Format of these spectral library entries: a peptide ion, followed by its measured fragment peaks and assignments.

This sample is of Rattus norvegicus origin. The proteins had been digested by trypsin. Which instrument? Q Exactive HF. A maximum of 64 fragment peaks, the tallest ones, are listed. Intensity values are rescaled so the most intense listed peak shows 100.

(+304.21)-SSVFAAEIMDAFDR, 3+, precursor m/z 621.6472
110.071 5
115.087 2 internal AA-CO
120.081 44 imm F
143.082 2 internal AA
175.119 14 y1
191.118 2
197.128 2
201.087 8 internal AE
215.139 3
219.113 2 y3++
229.155 2
247.075 2 internal MD
259.093 2
273.119 3 y2-NH3
290.147 2 y2
305.215 3 cleaved tag
318.112 2 internal MDA
348.257 2
376.288 2
392.246 2 b1
404.283 16
420.188 2 y3-NH3
437.214 3 y3
451.320 6
461.269 3 b2-H2O
479.279 10 b2
508.251 21 y4
513.347 3
541.342 20
550.352 6 a3
560.336 4 b3-H2O
577.343 3
578.347 43 b3
604.364 2
623.279 19 y5
642.389 4
670.385 23
697.421 3 a4
724.413 2
725.416 47 b4
754.319 34 y6
768.457 4 a5
771.432 8
796.452 31 b5
799.427 43
810.468 2
828.479 3
867.403 21 y7
867.489 12 b6
900.475 17
910.459 6
928.469 100
978.434 3 y8-H2O
995.548 5
996.445 13 y8
996.532 13 b7
1013.558 8
1023.543 2
1041.554 11
1067.483 10 y9
1112.591 5
1138.521 4 y10
1337.882 2
1407.915 4
Probability correct: 99%

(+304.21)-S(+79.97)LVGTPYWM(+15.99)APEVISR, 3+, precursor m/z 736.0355
120.080 4
136.075 7 imm Y
159.091 66 imm W
170.060 4
175.118 10 y1
191.085 4
199.107 3 internal TP
210.123 3
227.102 9 internal PE
233.128 35 internal PY-CO
238.118 6
245.124 3 y2-NH3
253.096 11
261.123 16 internal PY
262.150 8 y2
305.214 5 cleaved tag
326.170 10 internal PEV
334.121 7 internal WM(+15.99)
374.234 20
447.202 7 internal PYW
451.319 5
459.324 6
474.302 15 y4
487.319 23 b2-H3PO4
558.392 15
586.387 23 b3-H3PO4
594.237 6 internal PYWM(+15.99)
603.345 8 y5
643.408 14 b4-H3PO4
656.368 6 a3
682.836 4 y11++
683.373 3 y6-NH3
684.364 19 b3
700.396 100 y6
716.461 8
726.445 39
741.384 7 b4
744.456 28 b5-H3PO4
771.434 79 y7
795.503 3
798.402 5
823.497 5
824.422 42 b5-H2O
827.448 7
842.432 8 b5
854.470 53 y8-CH4SO
893.477 3
918.469 34 y8
921.474 5 b6-H2O
924.482 4
976.577 7
986.560 5
1004.571 18 b7-H3PO4
1040.550 38 y9-CH4SO
1074.552 3
1084.537 6 b7-H2O
1101.545 10
1104.548 23 y9
1190.651 5 b8-H3PO4
1203.613 13 y10-CH4SO
1267.612 6 y10
1288.627 3 b8
1300.666 14 y11-CH4SO
1364.663 4 y11
Probability correct: 99%